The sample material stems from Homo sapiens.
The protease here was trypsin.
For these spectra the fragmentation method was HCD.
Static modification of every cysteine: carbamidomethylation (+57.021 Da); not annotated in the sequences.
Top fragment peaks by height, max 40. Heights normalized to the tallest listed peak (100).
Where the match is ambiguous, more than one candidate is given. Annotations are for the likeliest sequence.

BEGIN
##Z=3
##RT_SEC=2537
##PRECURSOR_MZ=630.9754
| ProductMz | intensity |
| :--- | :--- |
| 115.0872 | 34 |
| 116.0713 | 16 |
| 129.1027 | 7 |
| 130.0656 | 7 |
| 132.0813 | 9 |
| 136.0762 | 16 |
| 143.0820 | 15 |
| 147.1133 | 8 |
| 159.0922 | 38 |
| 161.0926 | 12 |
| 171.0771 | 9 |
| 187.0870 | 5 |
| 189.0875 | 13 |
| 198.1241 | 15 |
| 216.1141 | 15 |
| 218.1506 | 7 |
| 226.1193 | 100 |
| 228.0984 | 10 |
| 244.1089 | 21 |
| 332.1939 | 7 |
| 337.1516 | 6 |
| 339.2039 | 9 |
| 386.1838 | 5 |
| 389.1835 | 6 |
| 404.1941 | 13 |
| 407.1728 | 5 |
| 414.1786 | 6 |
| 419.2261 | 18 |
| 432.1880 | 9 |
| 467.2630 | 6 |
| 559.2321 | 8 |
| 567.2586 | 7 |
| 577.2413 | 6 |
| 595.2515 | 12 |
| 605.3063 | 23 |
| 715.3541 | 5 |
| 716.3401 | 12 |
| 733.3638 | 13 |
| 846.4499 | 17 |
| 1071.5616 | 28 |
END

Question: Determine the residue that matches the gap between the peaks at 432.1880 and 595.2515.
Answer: Taking the difference yields 163.0635, in agreement with tyrosine (Y), residue mass 163.0633.

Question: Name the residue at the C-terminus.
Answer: That is lysine (K).

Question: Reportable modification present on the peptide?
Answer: No, there is none to report.

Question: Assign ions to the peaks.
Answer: {"147.11": "y1 +K", "218.15": "y2 +A", "332.19": "y3 +N", "419.23": "y4 +S", "605.31": "y5 +W", "733.36": "y6 +Q", "846.45": "y7 +I", "1071.56": "y9 +PQ", "189.09": "b2 +ST", "432.19": "b4 +GW", "595.25": "b5 +Y", "129.10": "y1-H2O", "715.35": "y6-H2O", "716.34": "y6-NH3", "171.08": "b2-H2O", "228.10": "b3-H2O", "414.18": "b4-H2O", "577.24": "b5-H2O", "161.09": "a2", "404.19": "a4", "567.26": "a5", "198.12": "int(PQ-CO)", "216.11": "int(GW-CO)", "226.12": "int(PQ)", "244.11": "int(GW)", "339.20": "int(PQI)", "389.18": "int(YPQ)", "407.17": "int(GWY)", "467.26": "int(QPQI)", "136.08": "Imm-Y", "159.09": "Imm-W"}

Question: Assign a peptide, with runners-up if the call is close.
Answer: STGWYPQPQIQWSNAK 99%

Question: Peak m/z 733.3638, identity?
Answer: Peak m/z 733.3638 -> y6: the last 6 residues (QWSNAK), charge 1+.

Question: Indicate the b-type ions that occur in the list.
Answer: b2, b4 and b5.

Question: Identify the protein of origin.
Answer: Butyrophilin subfamily 3 member A2 (BTN3A2, P78410), residues 168 to 183.